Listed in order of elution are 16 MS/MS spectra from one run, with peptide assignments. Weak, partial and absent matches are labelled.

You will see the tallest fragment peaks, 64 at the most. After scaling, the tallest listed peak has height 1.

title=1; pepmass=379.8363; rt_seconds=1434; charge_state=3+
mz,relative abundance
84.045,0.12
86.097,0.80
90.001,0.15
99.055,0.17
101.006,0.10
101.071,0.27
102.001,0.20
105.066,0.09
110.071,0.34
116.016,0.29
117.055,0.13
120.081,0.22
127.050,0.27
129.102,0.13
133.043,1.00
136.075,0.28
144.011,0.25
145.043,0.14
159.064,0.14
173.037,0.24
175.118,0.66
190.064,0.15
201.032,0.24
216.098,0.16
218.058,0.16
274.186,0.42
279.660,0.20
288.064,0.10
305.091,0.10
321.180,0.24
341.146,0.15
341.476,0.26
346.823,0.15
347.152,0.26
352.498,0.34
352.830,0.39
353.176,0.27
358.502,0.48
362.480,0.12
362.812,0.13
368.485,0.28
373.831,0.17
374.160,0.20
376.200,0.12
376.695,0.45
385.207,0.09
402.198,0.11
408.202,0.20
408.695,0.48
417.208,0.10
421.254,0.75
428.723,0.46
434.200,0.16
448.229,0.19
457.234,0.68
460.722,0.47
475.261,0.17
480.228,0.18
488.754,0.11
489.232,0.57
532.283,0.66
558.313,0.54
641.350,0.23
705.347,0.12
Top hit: C[Carbamidomethyl]GSQM[Oxidation]HFVR
Confidence: 99%
Molecular formula: C46H72N16O14S2 | Theoretical neutral mass: 1136.4855 Da | Precursor mass error: +1.3 ppm | Backbone bonds with an ion: 8 of 8 | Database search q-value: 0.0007
What each peak is: imm. Q-NH3 = 84.045; imm. Q = 101.071; imm. H = 110.071; imm. F = 120.081; a1 = 133.043; y1 = 175.118; a2 = 190.064; b2 = 218.058; y2 = 274.186; y4++ = 279.660; b3 = 305.091; y5-CH4SO++ = 321.180; y5++ = 353.176; p-CH4SO+++ = 358.502; p-H2O+++ = 373.831; p-NH3+++ = 374.160; y6-CH4SO++ = 385.207; y6-NH3++ = 408.695; y6++ = 417.208; y3 = 421.254; y7-CH4SO++ = 428.723; y8-CH4SO++ = 457.234; y7++ = 460.722; y8-H2O++ = 480.228; y8++ = 489.232; y4 = 558.313; y5-CH4SO = 641.350; y5 = 705.347

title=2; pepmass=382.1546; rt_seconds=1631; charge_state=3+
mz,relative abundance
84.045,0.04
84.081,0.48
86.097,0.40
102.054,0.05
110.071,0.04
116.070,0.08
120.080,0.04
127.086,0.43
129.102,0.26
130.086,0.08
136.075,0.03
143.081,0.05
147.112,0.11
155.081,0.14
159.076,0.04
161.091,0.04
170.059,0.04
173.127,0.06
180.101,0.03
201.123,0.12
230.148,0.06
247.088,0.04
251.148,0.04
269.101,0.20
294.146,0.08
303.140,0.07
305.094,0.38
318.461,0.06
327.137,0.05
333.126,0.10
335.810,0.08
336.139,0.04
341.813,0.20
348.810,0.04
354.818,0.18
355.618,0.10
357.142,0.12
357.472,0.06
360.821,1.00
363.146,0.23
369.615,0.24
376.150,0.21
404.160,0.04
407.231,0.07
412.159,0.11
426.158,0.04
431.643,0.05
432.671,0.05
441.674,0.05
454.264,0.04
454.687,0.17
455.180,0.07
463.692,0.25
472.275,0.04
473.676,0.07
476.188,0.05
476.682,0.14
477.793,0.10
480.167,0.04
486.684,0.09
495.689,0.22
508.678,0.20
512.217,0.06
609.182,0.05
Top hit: GPTEADELM[Oxidation]K, carrying a calcium ion in place of two protons (+37.947 Da) at an undetermined site
Confidence: 55%
What each peak is: imm. E-H2O = 84.045; imm. K-NH3 = 84.081; imm. L/I = 86.097; imm. E = 102.054; a2 = 127.086; y1-H2O = 129.102; y1-NH3 = 130.086; y1 = 147.112; b2 = 155.081; y2-CH4SO = 230.148; y2 = 294.146; p-CH4SO+++ = 360.821; y9+++ = 363.146; p-H2O+++ = 376.150; y3 = 407.231; y8-CH4SO++ = 463.692; y4-CH4SO = 472.275; y8-H2O++ = 486.684; y8++ = 495.689; b6 = 609.182

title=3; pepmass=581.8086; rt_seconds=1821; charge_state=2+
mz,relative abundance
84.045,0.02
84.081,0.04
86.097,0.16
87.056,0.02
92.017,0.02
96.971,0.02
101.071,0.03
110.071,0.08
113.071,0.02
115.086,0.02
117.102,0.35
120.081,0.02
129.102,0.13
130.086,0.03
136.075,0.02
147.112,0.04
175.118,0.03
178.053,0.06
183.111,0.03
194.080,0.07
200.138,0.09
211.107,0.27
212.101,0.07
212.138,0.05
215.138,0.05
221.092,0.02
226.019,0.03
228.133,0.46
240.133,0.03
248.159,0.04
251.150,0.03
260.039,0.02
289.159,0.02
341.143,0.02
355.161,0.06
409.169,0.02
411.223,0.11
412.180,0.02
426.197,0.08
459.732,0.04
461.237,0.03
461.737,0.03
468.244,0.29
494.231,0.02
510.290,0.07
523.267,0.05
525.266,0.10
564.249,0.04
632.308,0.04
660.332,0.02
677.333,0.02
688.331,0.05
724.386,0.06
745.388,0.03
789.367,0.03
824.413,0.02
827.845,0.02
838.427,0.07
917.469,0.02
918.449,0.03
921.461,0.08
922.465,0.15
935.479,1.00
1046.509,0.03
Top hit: VQPNE[Methyl]AVYTK
Confidence: 90%
Molecular formula: C52H83N13O17 | Theoretical neutral mass: 1161.6030 Da | Precursor mass error: -0.3 ppm | Backbone bonds with an ion: 7 of 9 | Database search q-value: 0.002
What each peak is: imm. Q-NH3 = 84.045; imm. K-NH3 = 84.081; imm. N = 87.056; imm. Q = 101.071; y1-H2O = 129.102; y1-NH3 = 130.086; imm. Y = 136.075; y1 = 147.112; a2 = 200.138; b2-NH3 = 211.107; PN internal = 212.101; b2 = 228.133; y2 = 248.159; PNE[Methyl] internal = 355.161; y3 = 411.223; PNE[Methyl]A internal = 426.197; y8-NH3++ = 459.732; y8++ = 468.244; y4 = 510.290; y9-H2O++ = 523.267; PNE[Methyl]AV internal = 525.266; PNE[Methyl]AVY internal = 688.331; y6 = 724.386; y7 = 838.427; y8-H2O = 917.469; y8-NH3 = 918.449; y8 = 935.479; y9-NH3 = 1046.509

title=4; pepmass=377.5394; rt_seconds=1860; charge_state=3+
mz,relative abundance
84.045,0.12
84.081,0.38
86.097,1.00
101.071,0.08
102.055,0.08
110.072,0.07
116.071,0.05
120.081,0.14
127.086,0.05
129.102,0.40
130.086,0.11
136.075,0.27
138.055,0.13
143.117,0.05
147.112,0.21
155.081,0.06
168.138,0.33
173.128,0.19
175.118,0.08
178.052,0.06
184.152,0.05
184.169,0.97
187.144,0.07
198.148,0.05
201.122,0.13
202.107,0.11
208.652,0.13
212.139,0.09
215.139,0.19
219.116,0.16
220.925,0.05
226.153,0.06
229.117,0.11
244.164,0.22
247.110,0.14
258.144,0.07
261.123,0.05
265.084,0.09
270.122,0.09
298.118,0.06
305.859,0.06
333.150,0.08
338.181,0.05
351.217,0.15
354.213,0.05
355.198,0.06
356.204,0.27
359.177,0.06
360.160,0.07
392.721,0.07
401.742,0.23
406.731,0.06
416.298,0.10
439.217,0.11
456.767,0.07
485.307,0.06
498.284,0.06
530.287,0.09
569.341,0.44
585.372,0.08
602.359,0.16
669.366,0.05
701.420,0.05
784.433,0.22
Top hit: AM[Oxidation]KPW[Oxidation]IQPK
Confidence: 50%
Alternative assignments: AM[Oxidation]KP[Oxidation]WIQPK (25%)
Same sequence; the site is what is uncertain.
What each peak is, assuming the first: imm. Q-NH3 = 84.045; imm. K-NH3 = 84.081; imm. L/I = 86.097; imm. Q = 101.071; y1-H2O = 129.102; y1-NH3 = 130.086; y1 = 147.112; b2-CH4SO = 155.081; y2-H2O = 226.153; y2 = 244.164; y3-H2O = 354.213; y3-NH3 = 355.198; p-CH4SO+++ = 356.204; y6++ = 392.721; y7++ = 456.767; y4 = 485.307; y8-CH4SO++ = 498.284; y8++ = 530.287; y6 = 784.433

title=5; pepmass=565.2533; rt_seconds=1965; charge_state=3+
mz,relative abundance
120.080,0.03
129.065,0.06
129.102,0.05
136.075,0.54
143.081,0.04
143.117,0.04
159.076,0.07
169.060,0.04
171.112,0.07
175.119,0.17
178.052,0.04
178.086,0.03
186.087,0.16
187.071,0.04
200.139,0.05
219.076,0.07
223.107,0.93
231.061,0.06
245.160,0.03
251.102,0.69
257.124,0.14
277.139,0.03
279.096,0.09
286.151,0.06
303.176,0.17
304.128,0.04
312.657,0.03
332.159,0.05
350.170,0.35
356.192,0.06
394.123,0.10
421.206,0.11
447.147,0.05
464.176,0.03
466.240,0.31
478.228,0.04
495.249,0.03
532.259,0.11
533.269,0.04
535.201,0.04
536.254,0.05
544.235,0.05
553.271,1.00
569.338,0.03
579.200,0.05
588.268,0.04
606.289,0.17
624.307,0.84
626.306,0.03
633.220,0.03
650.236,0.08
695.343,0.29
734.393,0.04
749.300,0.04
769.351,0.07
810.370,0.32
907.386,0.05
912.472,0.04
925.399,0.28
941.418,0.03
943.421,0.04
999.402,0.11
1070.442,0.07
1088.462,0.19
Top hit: SYVAGQYDDAASYQR
Confidence: 99%
Molecular formula: C73H104N20O27 | Theoretical neutral mass: 1692.7380 Da | Precursor mass error: +0.1 ppm | Backbone bonds with an ion: 13 of 14 | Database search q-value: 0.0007
What each peak is: AG internal = 129.065; imm. Y = 136.075; AA internal = 143.081; VA-CO internal = 143.117; AS internal = 159.076; VA internal = 171.112; y1 = 175.119; GQ internal = 186.087; DA internal = 187.071; a2 = 223.107; DD internal = 231.061; b2 = 251.102; AGQ internal = 257.124; y4++ = 277.139; YD internal = 279.096; y2-NH3 = 286.151; y2 = 303.176; y5++ = 312.657; b3-H2O = 332.159; b3 = 350.170; VAGQ internal = 356.192; YDD internal = 394.123; b4 = 421.206; GQYD internal = 464.176; y3 = 466.240; b5 = 478.228; y4 = 553.271; b6 = 606.289; y5 = 624.307; y6 = 695.343; b7 = 769.351; y7 = 810.370; y8-H2O = 907.386; y8 = 925.399; b9 = 999.402; b10 = 1070.442; y9 = 1088.462

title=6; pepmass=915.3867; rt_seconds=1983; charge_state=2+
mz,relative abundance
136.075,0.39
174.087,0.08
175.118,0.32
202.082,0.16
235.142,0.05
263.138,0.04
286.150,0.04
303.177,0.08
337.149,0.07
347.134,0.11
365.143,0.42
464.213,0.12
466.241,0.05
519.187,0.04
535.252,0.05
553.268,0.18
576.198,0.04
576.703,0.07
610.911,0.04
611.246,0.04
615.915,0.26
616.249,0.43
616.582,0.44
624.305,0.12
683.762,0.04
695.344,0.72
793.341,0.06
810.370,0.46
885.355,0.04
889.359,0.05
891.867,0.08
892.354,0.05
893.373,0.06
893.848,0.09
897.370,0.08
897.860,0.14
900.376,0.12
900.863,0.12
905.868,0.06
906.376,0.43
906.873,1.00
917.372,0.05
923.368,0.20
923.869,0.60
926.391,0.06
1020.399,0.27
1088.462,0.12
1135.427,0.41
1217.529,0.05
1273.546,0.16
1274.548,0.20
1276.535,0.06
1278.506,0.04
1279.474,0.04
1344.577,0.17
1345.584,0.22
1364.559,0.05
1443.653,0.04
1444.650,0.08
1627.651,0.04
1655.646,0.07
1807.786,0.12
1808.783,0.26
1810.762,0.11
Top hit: NSYVAGQYDDAASYQR + a sodium ion in place of a proton (+21.982 Da) (site open)
Confidence: 90%
What each peak is: imm. Y = 136.075; a2 = 174.087; y1 = 175.118; b2 = 202.082; YV-CO internal = 235.142; YV internal = 263.138; y2-NH3 = 286.150; y2 = 303.177; a3 = 337.149; b3-H2O = 347.134; b3 = 365.143; b4 = 464.213; y3 = 466.241; b5 = 535.252; y4 = 553.268; y10-NH3++ = 611.246; y5 = 624.305; y6 = 695.344; y7-NH3 = 793.341; y7 = 810.370; p-H2O++ = 906.376; p-NH3++ = 906.873; b9 = 1020.399; b10 = 1135.427; y11-NH3 = 1278.506; a15 = 1627.651; b15 = 1655.646

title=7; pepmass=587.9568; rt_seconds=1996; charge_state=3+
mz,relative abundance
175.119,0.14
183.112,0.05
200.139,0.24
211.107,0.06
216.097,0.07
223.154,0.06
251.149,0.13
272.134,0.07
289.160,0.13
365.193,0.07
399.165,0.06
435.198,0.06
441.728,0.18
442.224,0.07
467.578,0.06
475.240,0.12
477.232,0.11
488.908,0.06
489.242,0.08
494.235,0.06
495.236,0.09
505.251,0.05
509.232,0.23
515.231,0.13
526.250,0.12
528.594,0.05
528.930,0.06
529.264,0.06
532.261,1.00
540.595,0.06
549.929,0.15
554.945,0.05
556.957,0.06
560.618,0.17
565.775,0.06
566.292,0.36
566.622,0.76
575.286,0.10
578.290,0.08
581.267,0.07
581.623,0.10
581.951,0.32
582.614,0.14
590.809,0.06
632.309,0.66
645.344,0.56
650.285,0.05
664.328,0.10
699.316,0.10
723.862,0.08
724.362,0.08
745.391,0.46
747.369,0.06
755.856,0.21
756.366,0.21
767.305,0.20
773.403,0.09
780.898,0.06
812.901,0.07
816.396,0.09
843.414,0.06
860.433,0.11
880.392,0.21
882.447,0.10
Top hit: LN[Ammonia-loss]SHM[Oxidation]NALHLGSQANR
Confidence: 40%
What each peak is: y1 = 175.119; a2 = 183.112; b2 = 211.107; y2-NH3 = 272.134; y2 = 289.160; b4 = 435.198; y8++ = 441.728; y13+++ = 488.908; y13+++ 13C = 489.242; b9++ = 509.232; b10++ = 565.775; y5 = 575.286; p-H2O+++ = 581.951; y11++ = 590.809; y6 = 632.309; y12++ = 664.328; y7 = 745.391; b7 = 767.305; b8-CH4SO = 816.396; b8 = 880.392; y8 = 882.447

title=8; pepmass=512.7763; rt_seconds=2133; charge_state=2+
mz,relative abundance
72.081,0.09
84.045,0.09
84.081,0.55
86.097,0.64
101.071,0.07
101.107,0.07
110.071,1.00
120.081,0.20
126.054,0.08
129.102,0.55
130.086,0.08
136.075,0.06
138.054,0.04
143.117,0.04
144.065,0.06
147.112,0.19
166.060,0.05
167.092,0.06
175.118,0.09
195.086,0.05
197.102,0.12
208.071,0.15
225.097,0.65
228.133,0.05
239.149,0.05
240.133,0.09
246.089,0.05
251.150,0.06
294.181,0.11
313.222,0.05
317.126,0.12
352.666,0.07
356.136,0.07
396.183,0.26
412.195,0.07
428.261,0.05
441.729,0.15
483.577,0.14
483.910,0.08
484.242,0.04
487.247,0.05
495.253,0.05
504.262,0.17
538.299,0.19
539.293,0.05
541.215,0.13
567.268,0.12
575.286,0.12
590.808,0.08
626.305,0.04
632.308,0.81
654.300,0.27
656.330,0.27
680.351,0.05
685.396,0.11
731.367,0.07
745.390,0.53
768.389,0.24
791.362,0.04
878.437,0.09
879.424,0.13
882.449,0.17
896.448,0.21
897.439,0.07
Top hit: KQSE[Methyl]PFFK
Confidence: 90%
Molecular formula: C49H73N11O13 | Theoretical neutral mass: 1023.5389 Da | Precursor mass error: -0.9 ppm | Backbone bonds with an ion: 5 of 7 | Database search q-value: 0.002
What each peak is: imm. Q-NH3 = 84.045; imm. K-NH3 = 84.081; imm. Q = 101.071; a1 = 101.107; imm. F = 120.081; y1-H2O = 129.102; y1-NH3 = 130.086; y1 = 147.112; b2-H2O = 239.149; b2-NH3 = 240.133; y2 = 294.181; b4 = 487.247; p-NH3++ = 504.262; y4 = 538.299; b5-NH3 = 567.268; b6 = 731.367; y6 = 768.389; b7 = 878.437; y7-NH3 = 879.424; y7 = 896.448

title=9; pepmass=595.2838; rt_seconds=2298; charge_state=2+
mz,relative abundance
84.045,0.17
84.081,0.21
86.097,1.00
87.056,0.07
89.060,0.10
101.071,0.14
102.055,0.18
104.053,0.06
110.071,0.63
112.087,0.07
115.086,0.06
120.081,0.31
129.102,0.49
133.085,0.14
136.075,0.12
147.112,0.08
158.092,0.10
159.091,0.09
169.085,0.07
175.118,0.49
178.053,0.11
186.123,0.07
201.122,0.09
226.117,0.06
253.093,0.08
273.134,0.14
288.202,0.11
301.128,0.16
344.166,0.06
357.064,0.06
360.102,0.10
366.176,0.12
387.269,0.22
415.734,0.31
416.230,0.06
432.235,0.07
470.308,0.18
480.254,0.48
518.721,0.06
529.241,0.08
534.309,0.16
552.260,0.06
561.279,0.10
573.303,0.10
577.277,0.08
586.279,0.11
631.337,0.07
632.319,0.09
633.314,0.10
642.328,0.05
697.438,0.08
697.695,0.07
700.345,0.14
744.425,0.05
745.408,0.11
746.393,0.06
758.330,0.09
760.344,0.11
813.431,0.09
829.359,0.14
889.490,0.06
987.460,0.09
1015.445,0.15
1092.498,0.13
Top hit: S[Formyl]DELREAWR
Confidence: 55%
Alternative assignments: [Formyl]-SDELREAWR (30%)
Same sequence; the site is what is uncertain.
What each peak is, assuming the first: imm. E-H2O = 84.045; imm. L/I = 86.097; imm. E = 102.055; imm. R-NH3 = 112.087; y1-NH3 = 158.092; imm. W = 159.091; y1 = 175.118; b3 = 360.102; y6++ = 415.734; y3 = 432.235; y7++ = 480.254; y4 = 561.279; p-H2O++ = 586.279; y5-NH3 = 700.345; b6 = 758.330; y6-NH3 = 813.431; b7 = 829.359; b8 = 1015.445

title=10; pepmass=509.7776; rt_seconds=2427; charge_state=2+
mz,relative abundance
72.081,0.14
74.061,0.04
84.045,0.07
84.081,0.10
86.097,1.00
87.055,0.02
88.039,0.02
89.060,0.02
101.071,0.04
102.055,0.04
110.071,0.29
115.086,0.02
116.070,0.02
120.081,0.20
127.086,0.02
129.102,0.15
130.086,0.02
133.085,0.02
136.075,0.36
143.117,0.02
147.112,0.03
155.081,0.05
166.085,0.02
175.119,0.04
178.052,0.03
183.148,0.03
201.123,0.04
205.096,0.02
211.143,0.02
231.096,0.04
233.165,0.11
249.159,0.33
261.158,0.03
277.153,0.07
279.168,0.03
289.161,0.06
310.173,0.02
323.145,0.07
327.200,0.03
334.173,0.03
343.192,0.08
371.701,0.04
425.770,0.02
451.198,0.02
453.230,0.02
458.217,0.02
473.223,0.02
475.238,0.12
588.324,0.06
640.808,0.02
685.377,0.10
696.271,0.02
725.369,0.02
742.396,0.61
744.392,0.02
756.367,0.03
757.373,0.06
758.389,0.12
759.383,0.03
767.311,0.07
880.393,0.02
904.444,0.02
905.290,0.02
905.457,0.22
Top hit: unknown

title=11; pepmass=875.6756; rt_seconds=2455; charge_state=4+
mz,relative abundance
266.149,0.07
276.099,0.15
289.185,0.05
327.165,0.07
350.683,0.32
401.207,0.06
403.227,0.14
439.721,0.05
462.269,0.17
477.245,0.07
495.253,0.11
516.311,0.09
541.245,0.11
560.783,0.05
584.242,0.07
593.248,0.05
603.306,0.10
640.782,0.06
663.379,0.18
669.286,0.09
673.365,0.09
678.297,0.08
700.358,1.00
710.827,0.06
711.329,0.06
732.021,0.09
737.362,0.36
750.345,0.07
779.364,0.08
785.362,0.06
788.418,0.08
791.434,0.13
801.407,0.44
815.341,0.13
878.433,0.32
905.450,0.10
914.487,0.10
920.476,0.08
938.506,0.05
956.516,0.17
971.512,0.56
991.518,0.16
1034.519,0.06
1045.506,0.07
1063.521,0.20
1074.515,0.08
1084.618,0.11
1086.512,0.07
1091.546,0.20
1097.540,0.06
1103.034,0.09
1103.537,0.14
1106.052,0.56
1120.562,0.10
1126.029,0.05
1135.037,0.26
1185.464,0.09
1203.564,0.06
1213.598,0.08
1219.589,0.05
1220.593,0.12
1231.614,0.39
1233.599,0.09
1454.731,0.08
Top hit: GAM[Oxidation]PPAPVPAGTPAPPGPATMM[Dioxidation]PDGTLGLTPPTTER
Confidence: 20%
Alternative assignments: GAM[Oxidation]PPAPVPAGTPAPPGPATM[Dioxidation]MPDGTLGLTPPTTER (20%)
Same sequence; the site is what is uncertain.
What each peak is, assuming the first: PPA internal = 266.149; b3 = 276.099; PAGT internal = 327.165; y6++ = 350.683; y7++ = 401.207; PPAPV internal = 462.269; b6-CH4SO = 477.245; PAGTPA internal = 495.253; b6 = 541.245; y5 = 603.306; b8-CH4SO = 673.365; y6 = 700.358; b8 = 737.362; y7 = 801.407; b10 = 905.450; y8 = 914.487; y9 = 971.512; b12-H2O = 1045.506; b12 = 1063.521; y21++ = 1086.512; y22-H2O++ = 1126.029; y22++ = 1135.037; b14-H2O = 1213.598; b14 = 1231.614; y14 = 1454.731

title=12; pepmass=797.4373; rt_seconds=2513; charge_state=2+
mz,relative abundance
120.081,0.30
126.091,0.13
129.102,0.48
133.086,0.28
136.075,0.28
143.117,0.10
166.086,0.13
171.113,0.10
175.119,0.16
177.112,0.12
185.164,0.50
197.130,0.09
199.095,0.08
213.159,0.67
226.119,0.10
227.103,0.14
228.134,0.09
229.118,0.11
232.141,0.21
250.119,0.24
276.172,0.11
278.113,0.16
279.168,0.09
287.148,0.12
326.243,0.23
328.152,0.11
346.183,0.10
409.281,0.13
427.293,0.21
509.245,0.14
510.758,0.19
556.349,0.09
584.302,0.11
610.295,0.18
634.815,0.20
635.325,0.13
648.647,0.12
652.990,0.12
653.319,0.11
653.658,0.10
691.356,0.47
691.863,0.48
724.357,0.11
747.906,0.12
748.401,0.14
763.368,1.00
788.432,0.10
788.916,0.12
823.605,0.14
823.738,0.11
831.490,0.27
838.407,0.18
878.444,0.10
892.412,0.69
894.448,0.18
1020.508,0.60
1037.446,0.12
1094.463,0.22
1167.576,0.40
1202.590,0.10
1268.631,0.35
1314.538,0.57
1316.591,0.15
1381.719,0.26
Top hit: VILTFKEPFGTEGR
Confidence: 99%
Molecular formula: C74H116N18O21 | Theoretical neutral mass: 1592.8562 Da | Precursor mass error: +2.4 ppm | Backbone bonds with an ion: 9 of 13 | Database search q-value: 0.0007
What each peak is: imm. F = 120.081; y1 = 175.119; a2 = 185.164; b2 = 213.159; EP internal = 227.103; y2 = 232.141; FK internal = 276.172; b3 = 326.243; b4-H2O = 409.281; b4 = 427.293; y9++ = 510.758; b5-H2O = 556.349; y11++ = 634.815; y12++ = 691.356; y12++ 13C = 691.863; y13++ = 747.906; y7 = 763.368; p-H2O++ = 788.432; p-NH3++ = 788.916; b7 = 831.490; y8 = 892.412; y9 = 1020.508; y10 = 1167.576; y11 = 1268.631; y12 = 1381.719

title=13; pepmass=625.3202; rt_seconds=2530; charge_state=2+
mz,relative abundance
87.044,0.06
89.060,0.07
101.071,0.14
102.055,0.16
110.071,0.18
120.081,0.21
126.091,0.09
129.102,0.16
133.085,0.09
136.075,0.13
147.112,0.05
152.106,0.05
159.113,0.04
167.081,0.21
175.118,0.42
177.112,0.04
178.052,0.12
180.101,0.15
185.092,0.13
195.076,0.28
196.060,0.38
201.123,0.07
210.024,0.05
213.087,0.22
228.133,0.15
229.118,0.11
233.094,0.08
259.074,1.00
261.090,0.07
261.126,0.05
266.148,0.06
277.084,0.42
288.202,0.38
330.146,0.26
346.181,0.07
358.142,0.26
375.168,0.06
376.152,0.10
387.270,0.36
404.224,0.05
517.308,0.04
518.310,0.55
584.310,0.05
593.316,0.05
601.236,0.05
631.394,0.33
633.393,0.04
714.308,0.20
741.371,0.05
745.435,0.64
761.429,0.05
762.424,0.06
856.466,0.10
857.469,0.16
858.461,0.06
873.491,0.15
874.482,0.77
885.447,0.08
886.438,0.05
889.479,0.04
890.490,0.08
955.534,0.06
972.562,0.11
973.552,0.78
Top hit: EM[Oxidation]VQ[Deamidated]NLMVLR
Confidence: 98%
Molecular formula: C52H92N14O17S2 | Theoretical neutral mass: 1248.6206 Da | Precursor mass error: +4.2 ppm | Backbone bonds with an ion: 8 of 9 | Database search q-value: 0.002
What each peak is: a1 = 102.055; y1 = 175.118; VQ[Deamidated]-CO internal = 201.123; b2-CH4SO = 213.087; NL internal = 228.133; VQ[Deamidated] internal = 229.118; b2-H2O = 259.074; b2 = 277.084; y2 = 288.202; b3-H2O = 358.142; b3 = 376.152; y3 = 387.270; y4 = 518.310; p-CH4SO++ = 593.316; y5 = 631.394; b6-H2O = 714.308; y6 = 745.435; y7 = 874.482; y8 = 973.552

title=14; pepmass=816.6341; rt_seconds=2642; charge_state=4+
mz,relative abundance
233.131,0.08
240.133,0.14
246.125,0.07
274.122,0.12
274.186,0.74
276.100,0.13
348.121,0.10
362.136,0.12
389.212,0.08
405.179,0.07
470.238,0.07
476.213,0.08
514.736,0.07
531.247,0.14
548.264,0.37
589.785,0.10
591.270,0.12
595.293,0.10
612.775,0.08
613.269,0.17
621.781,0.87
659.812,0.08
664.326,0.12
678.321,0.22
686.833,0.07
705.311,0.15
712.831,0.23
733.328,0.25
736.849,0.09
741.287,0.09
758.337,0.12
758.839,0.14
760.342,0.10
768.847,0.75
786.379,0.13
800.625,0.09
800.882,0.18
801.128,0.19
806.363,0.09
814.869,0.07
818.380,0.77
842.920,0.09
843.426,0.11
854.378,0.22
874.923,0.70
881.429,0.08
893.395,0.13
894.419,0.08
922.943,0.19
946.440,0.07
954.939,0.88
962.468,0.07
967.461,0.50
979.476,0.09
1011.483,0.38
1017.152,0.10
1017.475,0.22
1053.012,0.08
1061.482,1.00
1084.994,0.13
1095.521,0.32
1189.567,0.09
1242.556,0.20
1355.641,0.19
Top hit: DVMQNHLLQM[Dioxidation]LC[Carbamidomethyl]LVAM[Oxidation]EKPASTNSDDVR
Confidence: 45%
Alternative assignments: DVM[Dioxidation]QNHLLQMLC[Carbamidomethyl]LVAM[Oxidation]EKPASTNSDDVR (40%)
Same sequence; the site is what is uncertain.
What each peak is, assuming the first: LC[Carbamidomethyl]-CO internal = 246.125; LC[Carbamidomethyl] internal = 274.122; y2 = 274.186; AM[Oxidation]E internal = 348.121; y3 = 389.212; LQM[Dioxidation] internal = 405.179; AM[Oxidation]EK internal = 476.213; y10++ = 531.247; y5 = 591.270; y11++ = 595.293; b10-H2O++ = 612.775; b10-NH3++ = 613.269; b10++ = 621.781; y12++ = 659.812; b11++ = 678.321; y6 = 705.311; y13++ = 733.328; y14-CH4SO++ = 736.849; b12++ = 758.337; b12++ 13C = 758.839; y14-NH3++ = 760.342; y14++ = 768.847; y15-CH4SO++ = 786.379; y7 = 806.363; y15++ = 818.380; y16-CH4SO++ = 842.920; y16-CH4SO++ 13C = 843.426; y16++ = 874.923; y8 = 893.395; y17-CH4SO++ = 922.943; y17++ = 954.939; y18-CH4SO++ = 979.476; y18++ = 1011.483; y26+++ = 1017.152; y10 = 1061.482; y11 = 1189.567; b10 = 1242.556; b11 = 1355.641

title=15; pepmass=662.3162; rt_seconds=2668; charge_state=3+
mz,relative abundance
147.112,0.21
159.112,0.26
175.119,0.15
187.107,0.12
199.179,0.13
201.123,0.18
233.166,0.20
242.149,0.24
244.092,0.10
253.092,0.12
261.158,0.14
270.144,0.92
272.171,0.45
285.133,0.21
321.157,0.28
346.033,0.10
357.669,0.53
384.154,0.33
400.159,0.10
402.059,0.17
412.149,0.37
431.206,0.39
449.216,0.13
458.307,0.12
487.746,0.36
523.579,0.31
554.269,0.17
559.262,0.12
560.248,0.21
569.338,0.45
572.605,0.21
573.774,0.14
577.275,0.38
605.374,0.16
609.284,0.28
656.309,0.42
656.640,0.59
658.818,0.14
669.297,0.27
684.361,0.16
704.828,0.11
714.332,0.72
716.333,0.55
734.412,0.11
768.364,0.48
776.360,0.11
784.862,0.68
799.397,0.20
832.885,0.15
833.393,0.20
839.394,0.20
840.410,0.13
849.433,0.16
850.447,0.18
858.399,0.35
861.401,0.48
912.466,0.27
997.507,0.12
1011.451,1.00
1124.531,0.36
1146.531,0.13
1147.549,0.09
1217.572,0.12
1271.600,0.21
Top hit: not identified

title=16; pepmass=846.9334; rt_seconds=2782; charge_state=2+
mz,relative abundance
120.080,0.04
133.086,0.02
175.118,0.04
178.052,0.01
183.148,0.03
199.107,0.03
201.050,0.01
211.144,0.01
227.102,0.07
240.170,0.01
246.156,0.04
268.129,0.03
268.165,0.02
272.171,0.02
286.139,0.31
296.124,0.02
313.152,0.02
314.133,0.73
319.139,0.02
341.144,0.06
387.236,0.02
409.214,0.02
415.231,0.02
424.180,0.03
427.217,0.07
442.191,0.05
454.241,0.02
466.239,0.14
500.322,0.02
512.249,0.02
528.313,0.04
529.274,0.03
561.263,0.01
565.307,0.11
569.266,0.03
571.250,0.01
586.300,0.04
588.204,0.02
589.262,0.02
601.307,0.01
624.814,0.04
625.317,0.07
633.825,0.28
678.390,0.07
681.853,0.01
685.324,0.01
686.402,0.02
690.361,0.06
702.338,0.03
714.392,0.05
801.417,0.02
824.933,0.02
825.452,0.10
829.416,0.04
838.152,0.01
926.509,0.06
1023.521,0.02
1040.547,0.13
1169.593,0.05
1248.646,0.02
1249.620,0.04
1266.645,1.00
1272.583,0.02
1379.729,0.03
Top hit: [Formyl]-DGLLPENTFIVGYAR
Confidence: 85%
Molecular formula: C77H117N19O24 | Theoretical neutral mass: 1691.8519 Da | Precursor mass error: +0.2 ppm | Backbone bonds with an ion: 13 of 14 | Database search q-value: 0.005
What each peak is: imm. F = 120.080; y1 = 175.118; LP-CO internal = 183.148; PE-CO internal = 199.107; b2 = 201.050; LP internal = 211.144; PE internal = 227.102; y2 = 246.156; a3 = 286.139; b3-H2O = 296.124; b3 = 314.133; PEN internal = 341.144; y3 = 409.214; b4 = 427.217; PENT internal = 442.191; y4 = 466.239; y5 = 565.307; PENTF internal = 589.262; y11-H2O++ = 624.814; y11-NH3++ = 625.317; y11++ = 633.825; y6 = 678.390; y12-NH3++ = 681.853; y12++ = 690.361; PENTFI internal = 702.338; y7 = 825.452; y8 = 926.509; y9-NH3 = 1023.521; y9 = 1040.547; y10 = 1169.593; y11-NH3 = 1249.620; y11 = 1266.645; y12 = 1379.729

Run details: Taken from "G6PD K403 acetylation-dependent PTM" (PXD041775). The biological source of the sample is Homo sapiens. Conditions of this sample: strain: HEK293T; material: immunoprecipitated Flag-tagged G6PD (gel band); extract: anti-Flag immunoprecipitation, in-gel tryptic digest. Proteins were digested with trypsin. Instrument: Q Exactive; fragmentation: HCD.